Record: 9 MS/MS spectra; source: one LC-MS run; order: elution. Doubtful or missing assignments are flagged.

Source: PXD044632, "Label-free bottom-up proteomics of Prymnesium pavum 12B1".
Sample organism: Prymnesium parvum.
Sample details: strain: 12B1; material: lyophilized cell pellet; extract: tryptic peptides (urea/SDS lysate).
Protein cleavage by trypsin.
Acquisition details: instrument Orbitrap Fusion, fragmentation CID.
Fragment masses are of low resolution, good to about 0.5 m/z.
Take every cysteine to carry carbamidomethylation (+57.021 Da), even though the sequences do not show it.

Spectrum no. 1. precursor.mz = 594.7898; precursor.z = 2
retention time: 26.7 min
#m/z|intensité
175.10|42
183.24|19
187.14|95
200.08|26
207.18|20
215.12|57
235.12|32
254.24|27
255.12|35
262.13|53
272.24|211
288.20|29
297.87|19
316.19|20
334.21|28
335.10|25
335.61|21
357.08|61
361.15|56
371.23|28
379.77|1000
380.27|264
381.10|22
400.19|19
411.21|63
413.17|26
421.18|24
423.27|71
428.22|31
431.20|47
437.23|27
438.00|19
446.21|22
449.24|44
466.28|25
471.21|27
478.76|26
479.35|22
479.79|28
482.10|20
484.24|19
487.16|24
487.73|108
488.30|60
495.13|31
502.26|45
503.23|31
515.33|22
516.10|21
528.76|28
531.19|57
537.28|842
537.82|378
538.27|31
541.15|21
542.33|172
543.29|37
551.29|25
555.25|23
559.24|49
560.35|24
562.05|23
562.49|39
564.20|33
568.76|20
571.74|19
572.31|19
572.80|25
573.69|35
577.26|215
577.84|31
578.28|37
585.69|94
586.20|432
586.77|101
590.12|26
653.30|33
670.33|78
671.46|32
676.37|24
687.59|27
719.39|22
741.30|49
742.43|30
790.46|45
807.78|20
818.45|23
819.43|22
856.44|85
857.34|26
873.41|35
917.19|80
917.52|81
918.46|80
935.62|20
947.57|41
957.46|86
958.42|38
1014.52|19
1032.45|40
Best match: DVTDAQMRPR
Conf.: 0.99
Runners-up: none in contention
Labelled peaks: y1 at 175.10, y2 at 272.24, y3 at 428.22, y4 at 559.24, y6²⁺ at 379.77, y7 at 873.41, y8²⁺ at 487.73, y9²⁺ at 537.28, b2 at 215.12, b3 at 316.19, b4 at 431.20, b5 at 502.26, b8 at 917.52, b9 at 1014.52, y2-H2O at 254.24, y4-NH3 at 542.33, y7-NH3 at 856.44, y8-NH3 at 957.46, b4-H2O at 413.17, b5-H2O at 484.24, a2 at 187.14, a3 at 288.20, precursor-H2O²⁺ at 586.20, precursor-NH3²⁺ at 586.77, y4-NH3+i at 543.29, y4+i at 560.35, y7-NH3+i at 857.34, y8-NH3+i at 958.42

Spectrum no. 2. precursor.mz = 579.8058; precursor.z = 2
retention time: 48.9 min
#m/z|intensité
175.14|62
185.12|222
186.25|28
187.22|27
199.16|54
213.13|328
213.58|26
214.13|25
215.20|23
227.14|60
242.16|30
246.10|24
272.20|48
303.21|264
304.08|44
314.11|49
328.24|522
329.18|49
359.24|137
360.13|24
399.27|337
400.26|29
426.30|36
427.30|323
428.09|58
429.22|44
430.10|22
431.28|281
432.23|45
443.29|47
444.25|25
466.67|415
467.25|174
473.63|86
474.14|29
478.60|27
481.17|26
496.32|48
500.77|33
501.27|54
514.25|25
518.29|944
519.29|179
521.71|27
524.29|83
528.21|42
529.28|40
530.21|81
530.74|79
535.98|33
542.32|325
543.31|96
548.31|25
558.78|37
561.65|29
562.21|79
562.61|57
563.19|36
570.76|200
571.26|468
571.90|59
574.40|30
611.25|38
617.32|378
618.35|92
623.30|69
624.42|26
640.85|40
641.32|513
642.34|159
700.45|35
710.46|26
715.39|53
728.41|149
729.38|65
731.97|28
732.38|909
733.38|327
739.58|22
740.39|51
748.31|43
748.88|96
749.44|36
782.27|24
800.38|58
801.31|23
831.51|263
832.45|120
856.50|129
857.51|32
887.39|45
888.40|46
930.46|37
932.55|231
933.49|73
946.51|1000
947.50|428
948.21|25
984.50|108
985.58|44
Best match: VLDVDVSQQR
Conf.: 0.99
Runners-up: none in contention
Labelled peaks: y1 at 175.14, y2 at 303.21, y3 at 431.28, y4 at 518.29, y5 at 617.32, y6 at 732.38, y7 at 831.51, y8 at 946.51, y8²⁺ at 473.63, y9²⁺ at 530.21, b2 at 213.13, b3 at 328.24, b4 at 427.30, b5 at 542.32, b6 at 641.32, b7 at 728.41, b8 at 856.50, b9 at 984.50, y4-NH3 at 501.27, y6-NH3 at 715.39, b5-H2O at 524.29, b6-H2O at 623.30, b7-H2O at 710.46, a2 at 185.12, a4 at 399.27, a7 at 700.45, precursor-H2O²⁺ at 571.26, y3+i at 432.23, y4+i at 519.29, b5+i at 543.31, y5+i at 618.35, b6-H2O+i at 624.42, b6+i at 642.34, b7+i at 729.38, y6+i at 733.38, y7+i at 832.45, b8+i at 857.51, y8+i at 947.50, b9+i at 985.58

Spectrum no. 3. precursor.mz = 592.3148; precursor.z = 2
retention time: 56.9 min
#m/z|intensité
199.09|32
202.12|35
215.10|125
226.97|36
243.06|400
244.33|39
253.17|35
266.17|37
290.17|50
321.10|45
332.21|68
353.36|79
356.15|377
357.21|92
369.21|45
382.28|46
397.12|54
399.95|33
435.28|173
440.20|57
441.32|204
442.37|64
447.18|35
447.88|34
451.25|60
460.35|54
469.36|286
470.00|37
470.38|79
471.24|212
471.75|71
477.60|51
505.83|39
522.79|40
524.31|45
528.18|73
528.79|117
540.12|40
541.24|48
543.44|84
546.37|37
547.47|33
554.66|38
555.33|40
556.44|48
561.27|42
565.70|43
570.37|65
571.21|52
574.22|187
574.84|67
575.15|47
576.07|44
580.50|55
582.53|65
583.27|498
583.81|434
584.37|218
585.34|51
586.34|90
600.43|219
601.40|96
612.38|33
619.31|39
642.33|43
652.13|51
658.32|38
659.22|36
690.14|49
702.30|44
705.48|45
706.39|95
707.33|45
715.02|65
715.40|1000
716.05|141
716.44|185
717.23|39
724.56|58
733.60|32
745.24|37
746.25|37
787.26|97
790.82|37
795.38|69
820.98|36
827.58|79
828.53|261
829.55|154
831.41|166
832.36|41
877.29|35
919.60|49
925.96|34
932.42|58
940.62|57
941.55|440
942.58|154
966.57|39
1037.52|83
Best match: IELLN[+0.9840]GPNNAK
Conf.: 0.98
Runners-up: none in contention
Labelled peaks: y3 at 332.21, y5 at 543.44, y6 at 600.43, y7 at 715.40, y8 at 828.53, y9 at 941.55, y9²⁺ at 471.24, b2 at 243.06, b3 at 356.15, b4 at 469.36, b9 at 966.57, b10 at 1037.52, b4-H2O at 451.25, a2 at 215.10, a4 at 441.32, precursor-H2O²⁺ at 583.27, b3+i at 357.21, y6+i at 601.40, y8+i at 829.55, y9+i at 942.58

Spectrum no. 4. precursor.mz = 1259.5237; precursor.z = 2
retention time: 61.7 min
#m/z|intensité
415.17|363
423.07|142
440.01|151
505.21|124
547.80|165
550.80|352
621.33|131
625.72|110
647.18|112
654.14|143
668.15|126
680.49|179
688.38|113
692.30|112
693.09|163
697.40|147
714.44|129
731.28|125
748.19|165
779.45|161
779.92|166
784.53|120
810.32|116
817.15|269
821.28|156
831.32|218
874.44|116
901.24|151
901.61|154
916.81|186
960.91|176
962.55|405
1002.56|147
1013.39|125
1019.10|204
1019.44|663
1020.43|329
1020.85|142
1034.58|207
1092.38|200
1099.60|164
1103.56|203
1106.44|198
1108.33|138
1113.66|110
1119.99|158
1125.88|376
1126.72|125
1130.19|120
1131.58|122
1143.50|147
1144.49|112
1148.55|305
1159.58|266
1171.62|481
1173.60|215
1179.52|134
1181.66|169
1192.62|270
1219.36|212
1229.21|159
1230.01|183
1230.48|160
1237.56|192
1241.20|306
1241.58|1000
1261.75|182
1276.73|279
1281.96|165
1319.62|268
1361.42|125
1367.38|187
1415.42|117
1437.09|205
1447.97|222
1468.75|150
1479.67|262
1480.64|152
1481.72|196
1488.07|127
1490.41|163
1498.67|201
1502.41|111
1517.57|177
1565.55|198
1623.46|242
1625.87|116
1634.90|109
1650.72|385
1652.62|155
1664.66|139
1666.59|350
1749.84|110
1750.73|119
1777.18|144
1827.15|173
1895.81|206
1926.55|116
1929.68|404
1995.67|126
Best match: TCGSCTTVCVDKEPACADWATK via the M+1 peak
Conf.: 0.99
Runners-up: none in contention
Labelled peaks: y4 at 505.21, y9 at 1019.44, y10 at 1148.55, y11 at 1276.73, y14 at 1650.72, y15 at 1749.84, b11 at 1241.58, b13 at 1498.67, b15 at 1666.59, b10-H2O at 1108.33, b18-NH3 at 1995.67, y9+i at 1020.43, y15+i at 1750.73

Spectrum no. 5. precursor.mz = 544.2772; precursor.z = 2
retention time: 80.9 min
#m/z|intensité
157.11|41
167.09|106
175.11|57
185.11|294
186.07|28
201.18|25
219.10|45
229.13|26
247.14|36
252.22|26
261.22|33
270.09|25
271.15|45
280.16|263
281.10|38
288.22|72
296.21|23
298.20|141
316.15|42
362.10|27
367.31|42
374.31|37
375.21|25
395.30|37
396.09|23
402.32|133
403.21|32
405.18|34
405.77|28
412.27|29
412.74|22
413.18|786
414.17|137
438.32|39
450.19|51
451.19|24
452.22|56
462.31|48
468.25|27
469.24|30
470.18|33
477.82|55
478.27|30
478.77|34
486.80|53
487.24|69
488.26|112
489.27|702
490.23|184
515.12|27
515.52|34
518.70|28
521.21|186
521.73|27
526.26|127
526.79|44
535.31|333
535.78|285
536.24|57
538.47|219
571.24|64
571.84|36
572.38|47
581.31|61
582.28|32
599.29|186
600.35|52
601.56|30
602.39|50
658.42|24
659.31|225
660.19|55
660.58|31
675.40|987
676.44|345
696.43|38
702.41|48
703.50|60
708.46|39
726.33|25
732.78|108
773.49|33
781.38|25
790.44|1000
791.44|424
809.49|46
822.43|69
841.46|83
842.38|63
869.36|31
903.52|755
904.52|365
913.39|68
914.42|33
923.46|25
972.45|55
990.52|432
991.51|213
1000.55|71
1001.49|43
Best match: PSIDWSNLR
Conf.: 0.99
Runners-up: none in contention
Labelled peaks: y1 at 175.11, y2 at 288.22, y3 at 402.32, y4 at 489.27, y5 at 675.40, y6 at 790.44, y7 at 903.52, y8 at 990.52, b2 at 185.11, b3 at 298.20, b4 at 413.18, b5 at 599.29, b8 at 913.39, y2-NH3 at 271.15, b2-H2O at 167.09, b3-H2O at 280.16, b4-H2O at 395.30, b5-H2O at 581.31, precursor-H2O²⁺ at 535.31, y3+i at 403.21, b4+i at 414.17, y4+i at 490.23, b5+i at 600.35, y5+i at 676.44, y6+i at 791.44, y7+i at 904.52, b8+i at 914.42, y8+i at 991.51

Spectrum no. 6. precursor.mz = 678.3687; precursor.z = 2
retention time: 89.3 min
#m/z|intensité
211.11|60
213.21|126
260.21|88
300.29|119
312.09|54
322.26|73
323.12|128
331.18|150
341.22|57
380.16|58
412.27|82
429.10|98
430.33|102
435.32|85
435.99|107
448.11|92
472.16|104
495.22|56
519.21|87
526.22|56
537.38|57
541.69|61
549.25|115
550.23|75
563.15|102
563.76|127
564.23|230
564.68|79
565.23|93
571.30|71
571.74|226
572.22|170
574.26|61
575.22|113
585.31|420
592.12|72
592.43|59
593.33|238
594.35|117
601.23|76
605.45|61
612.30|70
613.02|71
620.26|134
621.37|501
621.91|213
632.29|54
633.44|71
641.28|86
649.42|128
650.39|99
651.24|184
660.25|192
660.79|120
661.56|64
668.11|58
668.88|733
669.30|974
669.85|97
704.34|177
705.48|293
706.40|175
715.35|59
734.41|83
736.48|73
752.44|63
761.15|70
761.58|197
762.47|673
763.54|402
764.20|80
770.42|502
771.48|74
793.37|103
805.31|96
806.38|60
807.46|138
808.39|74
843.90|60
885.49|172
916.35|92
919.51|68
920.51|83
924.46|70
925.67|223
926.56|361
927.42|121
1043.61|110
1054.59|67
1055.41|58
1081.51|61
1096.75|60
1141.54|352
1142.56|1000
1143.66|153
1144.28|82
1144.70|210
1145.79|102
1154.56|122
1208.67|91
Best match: LPTGTDPWGVALK via the M+1 peak
Conf.: 0.99
Runners-up: none in contention
Labelled peaks: y2 at 260.21, y3 at 331.18, y4 at 430.33, y7 at 770.42, y8 at 885.49, y10 at 1043.61, y11 at 1144.70, y12²⁺ at 621.37, b2 at 211.11, b3 at 312.09, b6 at 585.31, b12 at 1208.67, y4-H2O at 412.27, y7-H2O at 752.44, a4 at 341.22, precursor-H2O²⁺ at 669.30, y7+i at 771.48, y11+i at 1145.79

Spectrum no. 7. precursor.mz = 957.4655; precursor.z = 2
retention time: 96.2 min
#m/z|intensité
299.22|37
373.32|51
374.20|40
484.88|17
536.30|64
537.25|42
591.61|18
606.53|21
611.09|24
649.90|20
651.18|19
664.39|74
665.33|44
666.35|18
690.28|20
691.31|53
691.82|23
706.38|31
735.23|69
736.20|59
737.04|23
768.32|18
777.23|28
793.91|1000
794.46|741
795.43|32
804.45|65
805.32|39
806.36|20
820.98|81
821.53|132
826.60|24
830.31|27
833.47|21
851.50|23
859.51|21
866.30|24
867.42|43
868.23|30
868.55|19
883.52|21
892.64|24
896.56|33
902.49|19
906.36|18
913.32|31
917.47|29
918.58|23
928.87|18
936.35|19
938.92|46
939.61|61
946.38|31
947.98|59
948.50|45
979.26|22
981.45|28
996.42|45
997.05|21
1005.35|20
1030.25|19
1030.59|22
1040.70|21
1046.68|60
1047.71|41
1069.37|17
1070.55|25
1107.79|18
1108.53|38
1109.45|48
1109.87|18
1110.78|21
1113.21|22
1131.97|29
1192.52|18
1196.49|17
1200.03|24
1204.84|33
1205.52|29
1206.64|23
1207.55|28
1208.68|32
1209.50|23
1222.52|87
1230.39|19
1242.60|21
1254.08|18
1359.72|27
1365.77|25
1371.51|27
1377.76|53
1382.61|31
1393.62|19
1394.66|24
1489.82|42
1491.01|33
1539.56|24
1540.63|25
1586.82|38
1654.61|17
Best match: YYPPGIILEYEQNGEK via the M+1 peak
Conf.: 0.90
Runners-up: none in contention
Labelled peaks: y7 at 867.42, y8 at 996.42, y9 at 1109.45, y10 at 1222.52, y13 at 1489.82, y14 at 1586.82, y14²⁺ at 793.91, b6 at 691.31, b7 at 804.45, b8 at 917.47, b9 at 1046.68, y10-NH3 at 1205.52, a2 at 299.22, precursor-H2O²⁺ at 947.98, b7+i at 805.32, y7+i at 868.23, b9+i at 1047.71, y10-NH3+i at 1206.64, y13+i at 1491.01

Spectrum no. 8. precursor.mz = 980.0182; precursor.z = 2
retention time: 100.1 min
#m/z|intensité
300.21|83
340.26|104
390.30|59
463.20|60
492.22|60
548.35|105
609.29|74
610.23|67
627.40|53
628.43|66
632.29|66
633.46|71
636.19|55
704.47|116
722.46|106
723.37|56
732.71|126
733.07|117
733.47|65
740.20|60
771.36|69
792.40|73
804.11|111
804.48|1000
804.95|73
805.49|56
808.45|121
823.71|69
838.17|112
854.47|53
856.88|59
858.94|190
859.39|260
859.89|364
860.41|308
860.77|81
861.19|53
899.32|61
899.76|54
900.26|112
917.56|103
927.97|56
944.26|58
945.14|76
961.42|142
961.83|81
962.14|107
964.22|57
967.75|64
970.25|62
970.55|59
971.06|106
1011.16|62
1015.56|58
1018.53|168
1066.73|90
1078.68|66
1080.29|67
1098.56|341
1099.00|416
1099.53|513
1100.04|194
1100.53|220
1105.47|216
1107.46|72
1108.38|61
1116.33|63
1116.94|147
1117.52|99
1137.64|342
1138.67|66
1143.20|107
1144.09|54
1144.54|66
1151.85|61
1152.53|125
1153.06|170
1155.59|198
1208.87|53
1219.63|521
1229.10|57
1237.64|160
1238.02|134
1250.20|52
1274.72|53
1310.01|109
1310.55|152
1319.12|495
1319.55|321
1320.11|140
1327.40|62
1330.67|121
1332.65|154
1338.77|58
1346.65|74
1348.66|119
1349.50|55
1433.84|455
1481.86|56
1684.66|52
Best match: PLESVTINSTIPAFVGGEK
Conf.: 0.99
Runners-up: none in contention
Labelled peaks: y4 at 390.30, y6 at 636.19, y8 at 804.48, y9 at 917.56, y10 at 1018.53, y11 at 1105.47, y12 at 1219.63, y13 at 1332.65, y14 at 1433.84, b3 at 340.26, b6 at 627.40, b8 at 854.47, b11 at 1155.59, b6-H2O at 609.29, b7-H2O at 722.46, b11-H2O at 1137.64, precursor-H2O²⁺ at 971.06

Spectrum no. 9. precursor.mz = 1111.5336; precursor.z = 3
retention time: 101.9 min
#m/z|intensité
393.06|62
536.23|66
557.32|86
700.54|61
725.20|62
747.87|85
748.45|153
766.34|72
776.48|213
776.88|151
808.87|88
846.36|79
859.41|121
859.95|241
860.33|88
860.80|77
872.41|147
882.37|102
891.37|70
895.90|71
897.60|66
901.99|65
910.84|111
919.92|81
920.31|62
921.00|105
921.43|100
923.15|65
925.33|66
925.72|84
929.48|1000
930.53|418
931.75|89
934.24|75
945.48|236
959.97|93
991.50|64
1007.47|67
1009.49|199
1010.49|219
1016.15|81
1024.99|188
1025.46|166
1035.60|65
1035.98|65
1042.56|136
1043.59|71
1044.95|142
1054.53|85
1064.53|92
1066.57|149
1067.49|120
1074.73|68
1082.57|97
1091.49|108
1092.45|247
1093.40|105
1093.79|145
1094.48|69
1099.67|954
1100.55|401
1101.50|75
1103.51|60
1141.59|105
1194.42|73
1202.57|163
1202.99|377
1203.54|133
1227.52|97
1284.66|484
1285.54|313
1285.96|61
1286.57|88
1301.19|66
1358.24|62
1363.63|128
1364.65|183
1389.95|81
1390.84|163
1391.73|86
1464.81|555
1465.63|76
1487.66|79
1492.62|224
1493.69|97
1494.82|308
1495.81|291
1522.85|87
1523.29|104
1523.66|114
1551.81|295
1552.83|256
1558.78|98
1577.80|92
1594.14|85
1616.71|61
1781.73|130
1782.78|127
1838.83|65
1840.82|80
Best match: TPGHPEFGWTPGVESTTGPLGQGIGN[-17.0265]GVGMAAAAK
Conf.: 0.60
Runners-up: something else 0.40
Labelled peaks: y10 at 872.41, y11 at 929.48, y12 at 1042.56, y13 at 1099.67, y14 at 1227.52, y15 at 1284.66, y17 at 1494.82, y17²⁺ at 747.87, y18 at 1551.81, y18²⁺ at 776.48, y21 at 1840.82, y21²⁺ at 921.00, b7 at 766.34, b9 at 1009.49, b13 at 1363.63, b14 at 1492.62, b17 at 1781.73, b17²⁺ at 891.37, b18 at 1838.83, b18²⁺ at 919.92, b20²⁺ at 1024.99, b24²⁺ at 1202.99, b32²⁺ at 1522.85, b34²⁺ at 1594.14, y24-H2O²⁺ at 1054.53, b9-H2O at 991.50, b10-H2O at 1092.45, b20-H2O²⁺ at 1016.15, y13-NH3 or a10 at 1082.57, y11+i at 930.53, y12+i at 1043.59, b10-H2O+i at 1093.40, y13+i at 1100.55, y15+i at 1285.54, b14+i at 1493.69, y17+i at 1495.81, y18+i at 1552.83, b17+i at 1782.78